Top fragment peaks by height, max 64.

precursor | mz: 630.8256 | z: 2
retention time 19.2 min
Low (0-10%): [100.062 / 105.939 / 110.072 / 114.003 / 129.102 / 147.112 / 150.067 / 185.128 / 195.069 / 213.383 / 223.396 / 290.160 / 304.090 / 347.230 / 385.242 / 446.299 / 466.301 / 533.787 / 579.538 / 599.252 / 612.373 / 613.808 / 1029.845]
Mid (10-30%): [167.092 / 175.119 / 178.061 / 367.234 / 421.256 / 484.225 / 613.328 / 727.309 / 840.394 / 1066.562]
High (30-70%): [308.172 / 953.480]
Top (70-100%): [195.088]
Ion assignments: {"175.119": "y_1 +R", "484.225": "y_4 +HGD", "599.252": "y_5 +D", "727.309": "y_6 +Q", "840.394": "y_7 +L", "953.480": "y_8 +L", "1066.562": "y_9 +I", "533.787": "y_9++", "195.088": "b_2 +GH", "308.172": "b_3 +I", "421.256": "b_4 +L", "290.160": "b_3-H2O", "167.092": "a_2", "110.072": "imm. H"}
Assignment: GHILLQDHGDR (confidence 99%)
PTMs: none
Chemical formula: C53H85N19O17
Error: -0.3 ppm
Matched intensity: 70%
Bond coverage: 7 of 10
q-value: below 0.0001

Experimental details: The sample was obtained from Maribacter sp. MAR_2009_72. The protein sample was treated with trypsin for digestion. Fragmentation was carried out by HCD, with Q Exactive HF as the instrument.